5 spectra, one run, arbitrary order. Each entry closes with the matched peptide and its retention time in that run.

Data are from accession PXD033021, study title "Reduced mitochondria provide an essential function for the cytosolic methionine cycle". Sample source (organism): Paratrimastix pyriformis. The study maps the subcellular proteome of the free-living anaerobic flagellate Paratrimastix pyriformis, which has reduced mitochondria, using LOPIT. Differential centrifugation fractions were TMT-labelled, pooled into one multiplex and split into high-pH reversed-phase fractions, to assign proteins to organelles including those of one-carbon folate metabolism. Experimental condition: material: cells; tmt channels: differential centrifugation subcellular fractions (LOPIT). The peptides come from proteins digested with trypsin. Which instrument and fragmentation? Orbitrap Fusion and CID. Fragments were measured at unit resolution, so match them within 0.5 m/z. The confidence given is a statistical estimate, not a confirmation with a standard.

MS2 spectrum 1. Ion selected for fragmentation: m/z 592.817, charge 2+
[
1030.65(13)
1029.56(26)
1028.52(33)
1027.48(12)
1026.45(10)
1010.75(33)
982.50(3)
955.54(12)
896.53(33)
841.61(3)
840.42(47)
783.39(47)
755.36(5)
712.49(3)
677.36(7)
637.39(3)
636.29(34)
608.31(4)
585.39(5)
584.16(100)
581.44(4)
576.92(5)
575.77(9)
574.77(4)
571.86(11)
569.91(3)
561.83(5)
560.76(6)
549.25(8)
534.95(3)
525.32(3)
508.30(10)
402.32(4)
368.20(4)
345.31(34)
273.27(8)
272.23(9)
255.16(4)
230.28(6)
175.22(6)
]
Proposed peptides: {"(tmt)-DYQFLNR": "almost certain, 99%"}
Annotation: 175.22 (y1) | 272.23 (y2-NH3) | 345.31 (b1) | 402.32 (y3) | 508.30 (b2) | 549.25 (y4) | 584.16 (precursor-H2O^2) | 608.31 (a3) | 636.29 (b3) | 637.39 (b3 isotope) | 677.36 (y5) | 755.36 (a4) | 783.39 (b4) | 840.42 (y6) | 841.61 (y6 isotope) | 896.53 (b5) | 982.50 (a6)
Eluted at 78.7 min

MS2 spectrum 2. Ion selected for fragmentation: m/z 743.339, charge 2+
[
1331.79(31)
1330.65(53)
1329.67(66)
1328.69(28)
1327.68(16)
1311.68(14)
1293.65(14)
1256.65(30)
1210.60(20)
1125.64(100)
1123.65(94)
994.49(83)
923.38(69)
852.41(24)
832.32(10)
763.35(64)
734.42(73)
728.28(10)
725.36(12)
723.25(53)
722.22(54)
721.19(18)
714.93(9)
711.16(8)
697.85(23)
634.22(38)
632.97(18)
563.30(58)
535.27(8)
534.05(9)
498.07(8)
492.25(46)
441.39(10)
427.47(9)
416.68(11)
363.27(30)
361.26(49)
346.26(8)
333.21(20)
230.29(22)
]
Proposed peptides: {"(tmt)-MMAAEC(cam)AESTR": "almost certain, 99%"}
Annotation: 333.21 (a1) | 346.26 (y3-NH3) | 361.26 (b1) | 363.27 (y3) | 492.25 (y4 or b2) | 498.07 (y9^2) | 563.30 (y5 or b3) | 634.22 (b4) | 734.42 (precursor-H2O^2) | 763.35 (b5) | 852.41 (y7) | 923.38 (y8) | 994.49 (y9) | 1125.64 (y10) | 1210.60 (b9) | 1293.65 (b10-H2O) | 1311.68 (b10)
Eluted at 58.8 min

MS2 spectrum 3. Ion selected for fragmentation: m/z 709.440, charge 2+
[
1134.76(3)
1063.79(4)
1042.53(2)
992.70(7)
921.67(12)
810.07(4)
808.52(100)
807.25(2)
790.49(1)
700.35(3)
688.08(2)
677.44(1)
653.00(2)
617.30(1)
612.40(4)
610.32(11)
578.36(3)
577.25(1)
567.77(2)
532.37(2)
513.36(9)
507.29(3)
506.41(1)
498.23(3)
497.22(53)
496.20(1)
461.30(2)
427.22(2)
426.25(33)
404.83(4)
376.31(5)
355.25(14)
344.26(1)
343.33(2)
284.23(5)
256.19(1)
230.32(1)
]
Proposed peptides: {"(ac)-AAVAAAIPVVHK(tmt)": "almost certain, 99%"}
Annotation: 256.19 (a3) | 284.23 (b3) | 355.25 (b4) | 376.31 (y1) | 426.25 (b5) | 427.22 (b5 isotope) | 461.30 (y6^2) | 497.22 (b6) | 498.23 (b6 isotope) | 513.36 (y2) | 532.37 (y8^2) | 567.77 (y9^2) | 610.32 (b7) | 612.40 (y3) | 700.35 (precursor-H2O^2) | 808.52 (y5) | 921.67 (y6) | 992.70 (y7) | 1063.79 (y8) | 1134.76 (y9)
Eluted at 110.1 min

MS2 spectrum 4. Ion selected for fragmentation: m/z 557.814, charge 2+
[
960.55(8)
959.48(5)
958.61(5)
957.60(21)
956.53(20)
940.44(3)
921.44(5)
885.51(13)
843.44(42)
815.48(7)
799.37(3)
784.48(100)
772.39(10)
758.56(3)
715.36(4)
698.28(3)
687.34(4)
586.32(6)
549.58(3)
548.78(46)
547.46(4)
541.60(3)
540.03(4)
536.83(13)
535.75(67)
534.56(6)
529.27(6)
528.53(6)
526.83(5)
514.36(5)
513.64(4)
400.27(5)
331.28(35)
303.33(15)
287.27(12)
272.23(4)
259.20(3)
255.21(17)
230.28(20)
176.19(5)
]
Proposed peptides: {"(tmt)-TPTWGAPR": "almost certain, 99%"}
Annotation: 255.21 (y2-NH3) | 272.23 (y2) | 303.33 (a1) | 331.28 (b1) | 529.27 (b3) | 548.78 (precursor-H2O^2) | 586.32 (y5) | 687.34 (y6) | 715.36 (b4) | 772.39 (b5) | 784.48 (y7) | 815.48 (a6) | 843.44 (b6) | 940.44 (b7)
Eluted at 64.3 min

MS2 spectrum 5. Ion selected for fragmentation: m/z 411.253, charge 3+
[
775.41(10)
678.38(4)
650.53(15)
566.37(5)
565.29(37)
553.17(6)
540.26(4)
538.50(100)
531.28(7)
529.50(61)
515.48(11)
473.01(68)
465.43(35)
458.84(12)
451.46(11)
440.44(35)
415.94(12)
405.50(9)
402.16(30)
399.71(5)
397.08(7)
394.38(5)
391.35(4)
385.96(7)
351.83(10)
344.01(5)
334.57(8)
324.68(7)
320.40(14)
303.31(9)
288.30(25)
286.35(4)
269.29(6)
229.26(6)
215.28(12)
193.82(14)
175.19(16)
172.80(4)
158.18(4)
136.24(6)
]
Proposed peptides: {"(tmt)-RAPLYVQR": "almost certain, 99%"}
Annotation: 136.24 (immonium Y) | 175.19 (y1) | 193.82 (b1^2) | 229.26 (b2^2) | 303.31 (y2) | 334.57 (b4^2) | 402.16 (y3) | 405.50 (precursor-H2O^3) | 415.94 (b5^2) | 465.43 (b6^2) | 529.50 (b7^2) | 565.29 (y4) | 566.37 (y4 isotope) | 678.38 (y5) | 775.41 (y6)
Eluted at 46.0 min